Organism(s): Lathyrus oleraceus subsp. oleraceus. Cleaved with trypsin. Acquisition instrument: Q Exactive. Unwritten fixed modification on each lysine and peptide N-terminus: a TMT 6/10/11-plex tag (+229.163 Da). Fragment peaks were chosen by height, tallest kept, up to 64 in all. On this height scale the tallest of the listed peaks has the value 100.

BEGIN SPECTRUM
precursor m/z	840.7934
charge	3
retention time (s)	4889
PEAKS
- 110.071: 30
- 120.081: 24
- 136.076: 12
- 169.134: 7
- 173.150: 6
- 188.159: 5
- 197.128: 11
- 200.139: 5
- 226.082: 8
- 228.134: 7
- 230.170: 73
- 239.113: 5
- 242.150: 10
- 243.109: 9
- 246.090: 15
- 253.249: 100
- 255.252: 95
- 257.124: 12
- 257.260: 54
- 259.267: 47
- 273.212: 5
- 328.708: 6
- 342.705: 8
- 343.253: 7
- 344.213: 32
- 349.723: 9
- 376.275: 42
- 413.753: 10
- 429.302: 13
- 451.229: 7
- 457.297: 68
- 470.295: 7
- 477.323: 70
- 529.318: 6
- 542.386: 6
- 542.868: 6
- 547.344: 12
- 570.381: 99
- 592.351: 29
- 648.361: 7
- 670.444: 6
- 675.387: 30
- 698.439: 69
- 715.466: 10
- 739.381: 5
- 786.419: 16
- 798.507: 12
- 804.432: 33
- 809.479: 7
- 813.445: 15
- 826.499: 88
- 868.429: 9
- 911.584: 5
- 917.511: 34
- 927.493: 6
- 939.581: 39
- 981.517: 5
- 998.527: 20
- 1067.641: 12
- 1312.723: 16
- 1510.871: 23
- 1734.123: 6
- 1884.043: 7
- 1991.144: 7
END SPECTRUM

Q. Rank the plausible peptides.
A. NILQQLQNMNIIEM[Oxidation]DTK (prob. 99%)

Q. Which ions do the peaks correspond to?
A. internal-NI-CO 200.139 | internal-NI 228.134 | intact tag 230.170 | internal-LQ 242.150 | internal-QN 243.109 | internal-NM 246.090 | internal-QQ 257.124 | b1 344.213 | y1 376.275 | a2 429.302 | b2 457.297 | y2 477.323 | a3 542.386 | b3 570.381 | y3 592.351 | a4 670.444 | y4-CH4SO 675.387 | b4 698.439 | y4 739.381 | a5 798.507 | y5-CH4SO 804.432 | b5-NH3 809.479 | b5 826.499 | y5 868.429 | a6 911.584 | y6-CH4SO 917.511 | b6 939.581 | y6 981.517 | b7 1067.641 | b9 1312.723

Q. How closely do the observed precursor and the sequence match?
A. Theory gives m/z 840.7904; the error is then +3.6 ppm.

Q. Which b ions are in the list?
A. b1, b2, b3, b4, b5, b6, b7 and b9.